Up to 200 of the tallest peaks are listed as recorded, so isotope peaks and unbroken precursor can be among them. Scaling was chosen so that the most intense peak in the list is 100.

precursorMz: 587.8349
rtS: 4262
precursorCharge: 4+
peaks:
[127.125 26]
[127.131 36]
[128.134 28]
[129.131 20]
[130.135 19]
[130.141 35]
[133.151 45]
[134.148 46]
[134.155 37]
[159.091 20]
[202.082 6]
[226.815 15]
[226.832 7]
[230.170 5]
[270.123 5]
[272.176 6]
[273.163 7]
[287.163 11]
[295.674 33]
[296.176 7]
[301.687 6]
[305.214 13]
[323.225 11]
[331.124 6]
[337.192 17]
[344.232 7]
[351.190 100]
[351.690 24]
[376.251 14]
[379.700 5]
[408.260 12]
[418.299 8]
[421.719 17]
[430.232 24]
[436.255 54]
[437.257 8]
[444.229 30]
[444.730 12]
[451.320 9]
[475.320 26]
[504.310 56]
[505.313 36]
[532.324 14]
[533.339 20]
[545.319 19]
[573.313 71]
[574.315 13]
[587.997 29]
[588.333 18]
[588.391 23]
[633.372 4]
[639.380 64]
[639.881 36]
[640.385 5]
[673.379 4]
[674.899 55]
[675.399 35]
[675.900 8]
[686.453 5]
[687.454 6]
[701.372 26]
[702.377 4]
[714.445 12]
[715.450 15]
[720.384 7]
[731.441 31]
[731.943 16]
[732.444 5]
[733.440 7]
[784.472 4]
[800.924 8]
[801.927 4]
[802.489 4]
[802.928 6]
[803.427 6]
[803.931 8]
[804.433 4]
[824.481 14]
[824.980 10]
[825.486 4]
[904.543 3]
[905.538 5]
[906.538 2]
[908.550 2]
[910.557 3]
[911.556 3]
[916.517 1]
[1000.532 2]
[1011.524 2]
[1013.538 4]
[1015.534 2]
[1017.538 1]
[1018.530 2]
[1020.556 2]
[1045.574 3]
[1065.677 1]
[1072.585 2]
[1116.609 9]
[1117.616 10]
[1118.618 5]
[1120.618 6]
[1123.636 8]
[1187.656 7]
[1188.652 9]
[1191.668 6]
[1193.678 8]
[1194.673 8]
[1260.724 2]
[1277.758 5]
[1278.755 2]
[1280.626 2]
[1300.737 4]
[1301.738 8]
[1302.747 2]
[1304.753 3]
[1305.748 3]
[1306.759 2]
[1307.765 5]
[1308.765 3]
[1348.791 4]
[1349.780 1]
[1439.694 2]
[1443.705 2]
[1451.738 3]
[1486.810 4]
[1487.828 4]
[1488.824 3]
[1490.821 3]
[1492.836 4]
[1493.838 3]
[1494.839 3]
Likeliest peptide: [TMTpro]-MHQWIAPDK[TMTpro]TPFLR
Conf.: 99%
Other possibilities: none
Chemical formula: C97[13C]14H172N24[15N]4O25S | Error: -0.7 ppm | Matched intensity: 61% | Bond coverage: 9 of 13 | Order not fixed by the main ion series: P7-D8, P11-R14
Fragment matches: tag reporter at 127.125, tag reporter at 127.131, tag reporter at 128.134, tag reporter at 129.131, tag reporter at 130.135, tag reporter at 130.141, tag reporter at 133.151, tag reporter at 134.148, tag reporter at 134.155, imm. W at 159.091, b2++ at 287.163, intact tag at 305.214, b3++ at 351.190, b3++ isotope at 351.690, a1 at 408.260, b1 at 436.255, b1 isotope at 437.257, b4++ at 444.229, b4++ isotope at 444.730, y4 at 532.324, y6++ at 533.339, a2 at 545.319, b2 at 573.313, b2 isotope at 574.315, y5 at 633.372, y8++ at 639.380, y8++ isotope at 639.881, y8++ 2nd isotope at 640.385, a3 at 673.379, y9++ at 674.899, y9++ isotope at 675.399, y9++ 2nd isotope at 675.900, b3 at 701.372, b3 isotope at 702.377, y10++ at 731.441, y10++ isotope at 731.943, y10++ 2nd isotope at 732.444, y11++ at 824.481, y11++ isotope at 824.980, y11++ 2nd isotope at 825.486, b5 at 1000.532, y6 at 1065.677, y8-NH3 at 1260.724, y8 at 1277.758, y8 isotope at 1278.755, y9 at 1348.791

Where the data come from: The digestion used trypsin. MS instrument: Orbitrap Fusion Lumos.